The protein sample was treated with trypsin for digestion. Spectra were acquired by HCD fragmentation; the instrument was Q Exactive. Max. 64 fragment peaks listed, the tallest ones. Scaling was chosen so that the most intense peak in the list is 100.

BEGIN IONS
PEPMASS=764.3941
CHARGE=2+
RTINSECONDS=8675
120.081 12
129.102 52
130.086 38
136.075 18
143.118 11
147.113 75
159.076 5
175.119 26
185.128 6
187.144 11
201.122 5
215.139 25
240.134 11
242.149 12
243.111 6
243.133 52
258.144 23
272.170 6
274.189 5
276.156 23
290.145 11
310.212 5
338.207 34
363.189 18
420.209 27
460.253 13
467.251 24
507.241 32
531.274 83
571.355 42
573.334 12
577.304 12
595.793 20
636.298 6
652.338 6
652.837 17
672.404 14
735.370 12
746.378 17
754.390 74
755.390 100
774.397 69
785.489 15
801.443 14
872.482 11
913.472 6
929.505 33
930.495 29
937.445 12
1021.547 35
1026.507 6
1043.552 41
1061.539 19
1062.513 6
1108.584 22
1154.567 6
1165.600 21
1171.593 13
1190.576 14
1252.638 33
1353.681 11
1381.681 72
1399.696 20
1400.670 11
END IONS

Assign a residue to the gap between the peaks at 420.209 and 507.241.
The step is 87.032; serine (S) has residue mass 87.032 and matches it.

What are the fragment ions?
y1-H2O 129.10, y1-NH3 130.09, y1 147.11, int(LS) 201.12, y2-H2O 258.14, y2 276.16, a3 310.21, b3 338.21, y3 363.19, y4 420.21, b4 467.25, y5 507.24, y10 2+ 531.27, y11 2+ 595.79, y12 2+ 652.34, b6 754.39, parent-H2O 2+ 755.39, y8 774.40, y9-NH3 913.47, y9 930.50, b9 1021.55, y10 1061.54, b10 1108.58, b11 1165.60, y11 1190.58, b12 1252.64, a13 1353.68, b13 1381.68

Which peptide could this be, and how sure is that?
#1 (pyro)-QLLEMRPGLSGSEK (99%)
Looks chimeric with: ELLQNGAEVLAVDR, charge 2, m/z 763.91; its peaks: y1 175.12, b2 243.13, y2 290.15, y4 460.25, y5 573.33, y6 672.40, y7 801.44, y8 872.48, y9 929.51, y10 1043.55